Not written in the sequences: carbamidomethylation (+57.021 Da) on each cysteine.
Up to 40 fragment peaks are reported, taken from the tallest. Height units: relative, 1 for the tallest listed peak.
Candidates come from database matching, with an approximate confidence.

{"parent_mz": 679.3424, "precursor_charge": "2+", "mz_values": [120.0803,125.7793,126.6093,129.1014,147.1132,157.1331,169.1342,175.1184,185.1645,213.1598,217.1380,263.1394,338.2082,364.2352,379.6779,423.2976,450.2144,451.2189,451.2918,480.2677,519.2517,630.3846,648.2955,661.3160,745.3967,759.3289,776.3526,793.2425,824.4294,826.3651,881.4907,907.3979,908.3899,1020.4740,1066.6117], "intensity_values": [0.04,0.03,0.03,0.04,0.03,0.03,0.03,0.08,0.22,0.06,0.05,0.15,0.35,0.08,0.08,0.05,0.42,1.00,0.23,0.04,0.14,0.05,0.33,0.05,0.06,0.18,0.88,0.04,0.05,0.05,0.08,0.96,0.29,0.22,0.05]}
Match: (pyro)-QLLLMQEENTR (prob. 99%)
Calculated monoisotopic mass: 1356.6708 Da
Share of listed intensity explained: 54%
Cleavages seen: 6 of 10
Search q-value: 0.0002
Residues the ladder does not order: Q1-L3, E8-T10
Peak labels: 175.1184: y1, 519.2517: y4, 648.2955: y5, 776.3526: y6, 907.3979: y7, 1020.4740: y8, 338.2082: b3, 451.2918: b4, 759.3289: y6-NH3, 379.6779: y6-H2O++, 423.2976: a4

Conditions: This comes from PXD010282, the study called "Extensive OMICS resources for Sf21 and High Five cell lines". Species in the dataset: Spodoptera frugiperda and Trichoplusia ni. Sample conditions: strain: High Five; material: cells; extract: tryptic peptides, high pH reversed-phase prefractionated; method: MaxQuant Andromeda peak list, HCD FTMS. Protease used: trypsin. These are deconvoluted peaks, so an ion of higher charge, the precursor included, can appear at its 1+ m/z.